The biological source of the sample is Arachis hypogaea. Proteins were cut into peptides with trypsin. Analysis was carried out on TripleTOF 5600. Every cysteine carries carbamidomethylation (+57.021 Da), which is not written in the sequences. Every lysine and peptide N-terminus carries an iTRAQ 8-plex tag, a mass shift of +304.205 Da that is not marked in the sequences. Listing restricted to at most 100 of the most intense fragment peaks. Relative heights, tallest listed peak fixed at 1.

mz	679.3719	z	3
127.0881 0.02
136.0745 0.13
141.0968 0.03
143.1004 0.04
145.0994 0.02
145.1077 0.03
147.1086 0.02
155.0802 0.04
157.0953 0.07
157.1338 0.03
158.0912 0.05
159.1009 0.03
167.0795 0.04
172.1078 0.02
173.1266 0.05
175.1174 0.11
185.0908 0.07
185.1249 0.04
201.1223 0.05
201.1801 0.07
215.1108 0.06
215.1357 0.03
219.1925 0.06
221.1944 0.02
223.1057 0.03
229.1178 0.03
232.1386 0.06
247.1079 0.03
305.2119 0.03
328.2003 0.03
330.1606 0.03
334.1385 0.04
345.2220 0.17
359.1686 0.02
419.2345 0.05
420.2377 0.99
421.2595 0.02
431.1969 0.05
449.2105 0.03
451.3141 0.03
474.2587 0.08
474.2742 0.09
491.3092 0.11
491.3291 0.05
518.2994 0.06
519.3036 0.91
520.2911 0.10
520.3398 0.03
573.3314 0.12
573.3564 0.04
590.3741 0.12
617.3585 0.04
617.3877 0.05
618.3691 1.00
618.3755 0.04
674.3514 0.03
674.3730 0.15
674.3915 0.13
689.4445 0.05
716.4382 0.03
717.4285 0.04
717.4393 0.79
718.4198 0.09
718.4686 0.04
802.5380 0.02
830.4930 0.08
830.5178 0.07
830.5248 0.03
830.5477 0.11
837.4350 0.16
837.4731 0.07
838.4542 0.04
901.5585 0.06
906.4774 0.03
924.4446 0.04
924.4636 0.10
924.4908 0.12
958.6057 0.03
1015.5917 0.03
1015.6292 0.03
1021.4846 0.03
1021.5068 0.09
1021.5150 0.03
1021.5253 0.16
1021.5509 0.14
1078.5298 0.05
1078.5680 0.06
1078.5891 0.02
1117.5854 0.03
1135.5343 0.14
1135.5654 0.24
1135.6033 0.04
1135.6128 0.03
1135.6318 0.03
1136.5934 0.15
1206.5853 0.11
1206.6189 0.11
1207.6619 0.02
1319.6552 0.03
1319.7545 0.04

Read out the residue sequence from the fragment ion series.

Precursor record: m/z 679.3719 | charge 3+ | neutral mass 2035.094 Da.

Here is the y series, read from the C-terminus and starting from water plus a proton (19.018):
y1 175.1174: +156.0996 = R
y2 232.1386: +57.0212 = G
y3 345.2220: +113.0834 = L/I
y4 474.2742: +129.0522 = E
y5 573.3314: +99.0572 = V
y6 674.3915: +101.0601 = T
y7 837.4350: +163.0435 = Y
y9 1021.5253: +184.0903 = tentatively P + S, order unknown
y10 1078.5298: +57.0045 = G
y11 1135.5654: +57.0356 = G
y12 1206.6189: +71.0535 = A
MH+ exceeds the last y ion by 829.48, corresponding to a stretch of undetermined residues

b-ion series, N-terminus onward, starting at 1.007 (a proton):
b1 420.2377: +419.2304 = D with the terminal +304.21
b2 519.3036: +99.0659 = V
b3 618.3755: +99.0719 = V
b4 717.4393: +99.0638 = V
b5 830.5248: +113.0855 = L/I
b6 901.5585: +71.0337 = A
b? 1015.5917: +114.0332 = perhaps N, or G + G

Partial sequence: DVVVLAGG(184.0903 Da)YTVELGR. L is written for L/I.

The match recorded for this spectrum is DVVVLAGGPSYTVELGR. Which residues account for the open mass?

184.0903 Da is PS, whose residues add up to 184.085.
Peptide mass: 2035.126 Da (calculated).

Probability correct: 99%
Interpreted peaks:
imm. Y: 136.0745
int. GP: 155.0802
int. PS-CO: 157.0953
y_1-NH3: 158.0912
int. PS-H2O: 167.0795
int. TV-CO: 173.1266
y_1: 175.1174
int. PS: 185.0908
int. TV: 201.1223
y_2-NH3: 215.1108
int. VE: 229.1178
y_2: 232.1386
tag ion: 305.2119
y_3-NH3: 328.2003
y_3: 345.2220
b_1: 420.2377
y_4: 474.2742
a_2: 491.3092
b_2: 519.3036
y_5: 573.3314
a_3: 590.3741
b_3: 618.3755
y_6: 674.3915
a_4: 689.4445
b_4: 717.4393
b_5: 830.5248
y_7: 837.4350
b_6: 901.5585
y_8-H2O: 906.4774
y_8: 924.4908
b_8: 1015.5917
y_9: 1021.5253
y_10: 1078.5298
y_11: 1135.5654
y_12: 1206.6189